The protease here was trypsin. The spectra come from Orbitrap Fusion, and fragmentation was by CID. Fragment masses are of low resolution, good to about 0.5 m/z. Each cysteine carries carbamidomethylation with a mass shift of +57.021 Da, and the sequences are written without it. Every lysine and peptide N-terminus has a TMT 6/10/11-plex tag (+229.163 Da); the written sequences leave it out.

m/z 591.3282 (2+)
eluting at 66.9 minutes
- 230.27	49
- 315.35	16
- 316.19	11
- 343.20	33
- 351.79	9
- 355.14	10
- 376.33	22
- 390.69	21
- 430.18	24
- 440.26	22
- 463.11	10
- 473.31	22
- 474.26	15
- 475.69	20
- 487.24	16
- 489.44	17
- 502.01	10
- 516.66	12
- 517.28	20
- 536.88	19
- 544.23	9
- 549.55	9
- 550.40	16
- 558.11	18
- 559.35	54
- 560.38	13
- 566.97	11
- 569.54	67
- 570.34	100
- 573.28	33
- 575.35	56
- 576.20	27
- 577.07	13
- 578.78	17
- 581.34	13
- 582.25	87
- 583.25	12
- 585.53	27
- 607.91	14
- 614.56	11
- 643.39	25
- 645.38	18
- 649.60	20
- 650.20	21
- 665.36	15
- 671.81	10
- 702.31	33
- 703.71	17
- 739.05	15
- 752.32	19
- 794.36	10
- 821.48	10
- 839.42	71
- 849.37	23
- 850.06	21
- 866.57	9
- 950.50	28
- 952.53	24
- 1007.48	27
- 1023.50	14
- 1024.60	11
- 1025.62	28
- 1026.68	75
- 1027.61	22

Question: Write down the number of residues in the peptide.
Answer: It contains 10 residues.

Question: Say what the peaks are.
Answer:
570.34  b4-H2O
582.25  precursor-H2O 2+
839.42  y9
702.31  b6
343.20  b1
950.50  b8
1007.48  b9
430.18  b2
849.37  b7
517.28  b3
752.32  y8
645.38  b5
665.36  y7

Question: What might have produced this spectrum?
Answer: LSSAGGFTGR (firm, 99%)